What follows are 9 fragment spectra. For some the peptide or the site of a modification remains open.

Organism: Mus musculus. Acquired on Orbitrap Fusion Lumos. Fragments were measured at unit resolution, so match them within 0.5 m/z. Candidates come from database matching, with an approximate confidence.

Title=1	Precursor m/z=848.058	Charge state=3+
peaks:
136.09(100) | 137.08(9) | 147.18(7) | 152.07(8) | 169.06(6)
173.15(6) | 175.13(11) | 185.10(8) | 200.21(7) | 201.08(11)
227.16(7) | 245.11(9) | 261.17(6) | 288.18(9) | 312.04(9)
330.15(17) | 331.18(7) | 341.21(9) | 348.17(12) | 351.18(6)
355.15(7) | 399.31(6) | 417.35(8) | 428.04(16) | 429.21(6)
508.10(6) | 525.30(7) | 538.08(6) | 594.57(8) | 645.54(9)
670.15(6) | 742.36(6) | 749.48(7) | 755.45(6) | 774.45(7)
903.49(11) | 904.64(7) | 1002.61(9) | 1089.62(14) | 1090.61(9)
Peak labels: no ion series assigned
Interpretation: unassigned
Neutral mass: 2541.152 Da

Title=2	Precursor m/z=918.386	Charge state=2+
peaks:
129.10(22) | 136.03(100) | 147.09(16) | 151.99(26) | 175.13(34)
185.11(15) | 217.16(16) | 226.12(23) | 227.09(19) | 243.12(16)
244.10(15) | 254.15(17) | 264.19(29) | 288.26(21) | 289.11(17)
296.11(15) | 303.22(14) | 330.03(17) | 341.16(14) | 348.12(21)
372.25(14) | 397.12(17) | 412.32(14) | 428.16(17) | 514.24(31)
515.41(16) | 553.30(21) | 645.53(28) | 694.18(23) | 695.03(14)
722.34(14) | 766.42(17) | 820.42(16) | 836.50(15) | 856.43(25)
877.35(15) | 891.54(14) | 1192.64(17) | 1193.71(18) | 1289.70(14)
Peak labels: 175.13 [y1] | 185.11 [b2] | 254.15 [b3-H3PO4] | 288.26 [y2] | 514.24 [y4] | 645.53 [y13-H3PO4²⁺] | 694.18 [y14-H3PO4²⁺ or y13²⁺] | 766.42 [y6] | 820.42 [y7-NH3] | 836.50 [y8-H3PO4] | 1192.64 [y12-H3PO4] | 1193.71 [y11] | 1289.70 [y13-H3PO4]
Interpretation: SPS[+79.9663]PPPDGSPAAT[+79.9663]PEIR (0.80); else S[+79.9663]PSPPPDGSPAAT[+79.9663]PEIR (0.10)
Neutral mass: 1834.757 Da

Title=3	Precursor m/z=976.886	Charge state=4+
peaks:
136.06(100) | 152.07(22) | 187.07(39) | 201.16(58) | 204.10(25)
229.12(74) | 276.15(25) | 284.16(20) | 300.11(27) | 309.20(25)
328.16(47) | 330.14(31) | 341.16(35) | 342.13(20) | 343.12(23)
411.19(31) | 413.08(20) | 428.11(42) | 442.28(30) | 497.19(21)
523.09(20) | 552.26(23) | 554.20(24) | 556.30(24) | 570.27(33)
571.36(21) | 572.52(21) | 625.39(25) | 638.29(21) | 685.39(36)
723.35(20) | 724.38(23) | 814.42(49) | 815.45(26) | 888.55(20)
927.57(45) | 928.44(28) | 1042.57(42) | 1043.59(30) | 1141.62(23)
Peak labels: no ion series assigned
Interpretation: unidentified
Neutral mass: 3903.515 Da

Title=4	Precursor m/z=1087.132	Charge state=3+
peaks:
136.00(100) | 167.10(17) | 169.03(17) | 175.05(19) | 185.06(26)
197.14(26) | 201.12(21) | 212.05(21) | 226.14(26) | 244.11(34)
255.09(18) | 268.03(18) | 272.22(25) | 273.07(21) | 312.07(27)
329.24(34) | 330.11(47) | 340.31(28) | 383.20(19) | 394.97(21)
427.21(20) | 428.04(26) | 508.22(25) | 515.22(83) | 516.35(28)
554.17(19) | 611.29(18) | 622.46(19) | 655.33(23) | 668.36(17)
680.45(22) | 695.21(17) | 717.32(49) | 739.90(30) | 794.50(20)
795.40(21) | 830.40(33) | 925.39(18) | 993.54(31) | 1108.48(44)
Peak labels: no ion series assigned
Interpretation: no reliable match
Neutral mass: 3258.374 Da

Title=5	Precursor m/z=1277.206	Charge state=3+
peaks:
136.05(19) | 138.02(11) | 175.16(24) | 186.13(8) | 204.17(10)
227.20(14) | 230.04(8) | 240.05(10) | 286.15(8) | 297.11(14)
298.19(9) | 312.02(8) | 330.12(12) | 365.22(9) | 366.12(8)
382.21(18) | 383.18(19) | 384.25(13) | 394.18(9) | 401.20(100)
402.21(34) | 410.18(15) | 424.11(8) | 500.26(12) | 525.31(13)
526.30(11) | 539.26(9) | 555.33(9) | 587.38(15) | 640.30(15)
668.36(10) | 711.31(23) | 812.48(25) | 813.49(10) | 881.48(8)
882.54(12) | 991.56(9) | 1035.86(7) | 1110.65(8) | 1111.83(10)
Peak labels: no ion series assigned
Interpretation: none found
Neutral mass: 3828.596 Da

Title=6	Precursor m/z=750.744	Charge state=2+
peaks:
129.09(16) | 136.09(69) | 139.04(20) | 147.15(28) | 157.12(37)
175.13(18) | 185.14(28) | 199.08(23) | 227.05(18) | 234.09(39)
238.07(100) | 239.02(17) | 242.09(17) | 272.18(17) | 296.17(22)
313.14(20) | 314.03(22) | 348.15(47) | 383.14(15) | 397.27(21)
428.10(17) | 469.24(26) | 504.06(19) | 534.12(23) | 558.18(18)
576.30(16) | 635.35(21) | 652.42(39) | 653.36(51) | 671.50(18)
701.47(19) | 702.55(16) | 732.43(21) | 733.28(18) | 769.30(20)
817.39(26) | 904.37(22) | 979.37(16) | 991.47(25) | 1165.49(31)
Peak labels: no ion series assigned
Interpretation: unknown
Neutral mass: 1499.473 Da

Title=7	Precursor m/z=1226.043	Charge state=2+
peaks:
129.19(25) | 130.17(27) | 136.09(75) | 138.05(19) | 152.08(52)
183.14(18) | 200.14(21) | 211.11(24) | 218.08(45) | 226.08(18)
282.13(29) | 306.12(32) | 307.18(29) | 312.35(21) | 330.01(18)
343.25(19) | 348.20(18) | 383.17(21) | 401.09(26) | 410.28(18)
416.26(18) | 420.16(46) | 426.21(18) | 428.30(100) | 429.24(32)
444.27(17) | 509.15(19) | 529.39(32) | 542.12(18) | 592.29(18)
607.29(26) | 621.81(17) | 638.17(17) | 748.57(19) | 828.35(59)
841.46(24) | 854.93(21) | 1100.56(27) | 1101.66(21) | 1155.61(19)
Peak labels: no ion series assigned
Interpretation: no peptide assigned
Neutral mass: 2450.071 Da

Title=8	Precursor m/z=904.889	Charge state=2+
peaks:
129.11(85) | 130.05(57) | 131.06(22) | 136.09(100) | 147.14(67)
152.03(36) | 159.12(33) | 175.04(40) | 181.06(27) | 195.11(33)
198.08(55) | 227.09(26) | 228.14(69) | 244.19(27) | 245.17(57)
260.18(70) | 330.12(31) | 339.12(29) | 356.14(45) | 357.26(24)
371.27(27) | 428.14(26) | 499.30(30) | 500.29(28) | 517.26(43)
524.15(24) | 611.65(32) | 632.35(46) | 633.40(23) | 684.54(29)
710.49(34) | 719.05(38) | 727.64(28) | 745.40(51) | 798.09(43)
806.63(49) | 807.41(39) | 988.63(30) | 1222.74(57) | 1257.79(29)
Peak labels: 129.11 [y1-H2O] | 147.14 [y1] | 159.12 [b2] | 228.14 [b3-H3PO4] | 260.18 [y2] | 356.14 [b4-H3PO4] | 371.27 [y3-H2O] | 499.30 [y4-H2O] | 517.26 [y4] | 524.15 [b5-NH3] | 632.35 [y5] | 633.40 [y5 13C] | 745.40 [y6] | 988.63 [y8] | 1257.79 [y11-H3PO4]
Interpretation: SAS[+79.9663]QSS[+79.9663]LDKLDQELK (0.50); else SAS[+79.9663]QS[+79.9663]SLDKLDQELK (0.35); else SASQS[+79.9663]S[+79.9663]LDKLDQELK (0.05)
Neutral mass: 1807.763 Da

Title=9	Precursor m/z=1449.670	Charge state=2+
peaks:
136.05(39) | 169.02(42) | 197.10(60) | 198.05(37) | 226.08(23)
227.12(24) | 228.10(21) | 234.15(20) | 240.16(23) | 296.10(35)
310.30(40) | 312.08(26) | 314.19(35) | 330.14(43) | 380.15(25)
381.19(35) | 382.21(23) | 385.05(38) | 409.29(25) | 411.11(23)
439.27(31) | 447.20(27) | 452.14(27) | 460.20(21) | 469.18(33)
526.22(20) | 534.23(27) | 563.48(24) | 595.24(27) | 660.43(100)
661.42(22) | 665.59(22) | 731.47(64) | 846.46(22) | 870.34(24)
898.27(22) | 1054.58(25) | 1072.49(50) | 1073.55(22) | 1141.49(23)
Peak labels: no ion series assigned
Interpretation: unassigned
Neutral mass: 2897.325 Da